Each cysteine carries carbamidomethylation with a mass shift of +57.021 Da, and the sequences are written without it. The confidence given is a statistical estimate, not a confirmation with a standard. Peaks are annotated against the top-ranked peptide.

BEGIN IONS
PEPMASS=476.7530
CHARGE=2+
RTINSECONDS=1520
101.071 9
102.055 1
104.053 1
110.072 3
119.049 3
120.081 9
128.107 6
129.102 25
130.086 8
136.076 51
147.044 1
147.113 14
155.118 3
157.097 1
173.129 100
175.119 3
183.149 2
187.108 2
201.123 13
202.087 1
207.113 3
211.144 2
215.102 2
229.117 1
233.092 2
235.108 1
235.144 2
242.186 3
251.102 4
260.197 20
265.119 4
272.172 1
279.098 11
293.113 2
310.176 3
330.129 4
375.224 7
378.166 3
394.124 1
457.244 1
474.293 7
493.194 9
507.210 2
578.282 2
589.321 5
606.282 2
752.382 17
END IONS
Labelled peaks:
- y1, 147.113
- y2, 260.197
- y3, 375.224
- y4, 474.293
- y5, 589.321
- y6, 752.382
- b2, 201.123
- b5, 578.282
- y1-H2O, 129.102
- y1-NH3, 130.086
- y2-H2O, 242.186
- a2, 173.129
- int. DV-CO, 187.108
- int. DV, 215.102
- int. DL, 229.117
- int. YD-CO, 251.102
- int. YD, 279.098
- int. DVD, 330.129
- int. VYD, 378.166
- int. YDVD, 493.194
- imm. Y, 136.076
Candidate peptides:
  TVYDVDLK	99%
Elemental formula: C43H69N9O15
Calculated monoisotopic mass: 951.4913 Da
Matched intensity: 82%
Bonds covered: 6 of 7
Protein: Hemopexin (hpxa, A0A1S3PQV6)
Residues: 375-382
Taxon: Salmo salar
Precursor neutral mass: 951.491 Da
Cleavage: one end was not made by the enzyme

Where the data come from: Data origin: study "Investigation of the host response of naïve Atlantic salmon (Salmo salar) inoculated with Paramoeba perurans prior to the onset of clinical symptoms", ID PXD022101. Taxon: Salmo salar. Conditions of this sample: material: blood serum. Enzyme used for proteolysis: trypsin. Note that the data were acquired on Q Exactive with HCD fragmentation.